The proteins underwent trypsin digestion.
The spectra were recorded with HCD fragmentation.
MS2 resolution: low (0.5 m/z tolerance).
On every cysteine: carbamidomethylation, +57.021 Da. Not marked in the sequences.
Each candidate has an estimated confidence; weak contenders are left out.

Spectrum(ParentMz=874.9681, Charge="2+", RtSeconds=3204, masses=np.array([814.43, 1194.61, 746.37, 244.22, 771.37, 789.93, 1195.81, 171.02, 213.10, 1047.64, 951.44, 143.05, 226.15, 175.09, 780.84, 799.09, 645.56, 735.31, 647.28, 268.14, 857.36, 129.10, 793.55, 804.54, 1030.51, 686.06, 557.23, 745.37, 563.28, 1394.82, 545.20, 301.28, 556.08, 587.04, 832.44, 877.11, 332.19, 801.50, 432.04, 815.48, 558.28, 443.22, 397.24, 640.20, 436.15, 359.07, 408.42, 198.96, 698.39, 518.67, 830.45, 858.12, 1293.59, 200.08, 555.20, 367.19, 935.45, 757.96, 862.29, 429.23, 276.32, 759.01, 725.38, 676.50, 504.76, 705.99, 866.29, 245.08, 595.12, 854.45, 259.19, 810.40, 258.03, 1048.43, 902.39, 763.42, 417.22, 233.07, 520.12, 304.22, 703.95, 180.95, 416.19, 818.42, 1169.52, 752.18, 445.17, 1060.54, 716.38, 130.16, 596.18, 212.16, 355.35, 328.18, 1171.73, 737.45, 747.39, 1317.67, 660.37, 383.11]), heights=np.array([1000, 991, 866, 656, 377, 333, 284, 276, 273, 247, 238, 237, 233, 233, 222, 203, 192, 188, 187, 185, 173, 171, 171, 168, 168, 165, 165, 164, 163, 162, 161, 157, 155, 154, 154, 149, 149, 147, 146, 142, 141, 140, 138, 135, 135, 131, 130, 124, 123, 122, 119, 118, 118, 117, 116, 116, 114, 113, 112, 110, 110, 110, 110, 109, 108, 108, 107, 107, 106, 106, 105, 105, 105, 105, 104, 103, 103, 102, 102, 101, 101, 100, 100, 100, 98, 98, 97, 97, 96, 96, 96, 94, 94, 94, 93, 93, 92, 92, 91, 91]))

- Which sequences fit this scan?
  GLSPTVFQDKLMSTPK, probability 99%

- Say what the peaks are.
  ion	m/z
b2	171.02
y2-H2O	226.15
y2	244.22
y3-NH3	328.18
b4	355.35
y5	563.28
y6	676.50
y13^2+	746.37
y14^2+	789.93
y7	804.54
b8	830.45
parent-H2O^2+	866.29
y9	1047.64
y10	1194.61
y11	1293.59
b12	1317.67
y12	1394.82

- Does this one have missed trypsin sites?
  1 missed, following K10.

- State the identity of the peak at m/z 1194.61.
  Peak at m/z 1194.61, assigned y10: the last 10 residues (FQDKLMSTPK), charge 1+.

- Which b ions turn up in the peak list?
  b2, b4, b8 and b12.